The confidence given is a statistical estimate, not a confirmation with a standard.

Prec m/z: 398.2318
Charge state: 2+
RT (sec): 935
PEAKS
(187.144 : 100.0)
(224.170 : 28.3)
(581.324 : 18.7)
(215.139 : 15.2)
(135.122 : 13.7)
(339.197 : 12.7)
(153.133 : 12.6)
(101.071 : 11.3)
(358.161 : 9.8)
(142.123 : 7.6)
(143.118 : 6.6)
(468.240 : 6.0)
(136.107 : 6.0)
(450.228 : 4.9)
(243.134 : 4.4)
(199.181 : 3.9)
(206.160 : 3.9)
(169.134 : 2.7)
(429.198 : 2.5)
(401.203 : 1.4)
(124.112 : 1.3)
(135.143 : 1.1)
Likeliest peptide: TIIEDAK[Label:13C(6)]
Probability: 0.99
Modifications: a heavy SILAC label on K7; Calculated mass: 794.4481 Da; Bonds covered: 5 of 6; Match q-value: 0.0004; Organism: Mus musculus; Neutral mass: 794.449 Da
Fragment assignments:
  153.133 y1
  224.170 y2
  339.197 y3
  468.240 y4
  581.324 y5
  215.139 b2
  135.122 y1-H2O
  136.107 y1-NH3
  206.160 y2-H2O
  450.228 y4-H2O
  187.144 a2
  243.134 int. IE
  358.161 int. IED
  429.198 int. IEDA

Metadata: In terms of species, the sample is from Mus musculus. Experimental condition: treatment: germ-free. Protein cleavage by trypsin. Ions fragmented via HCD.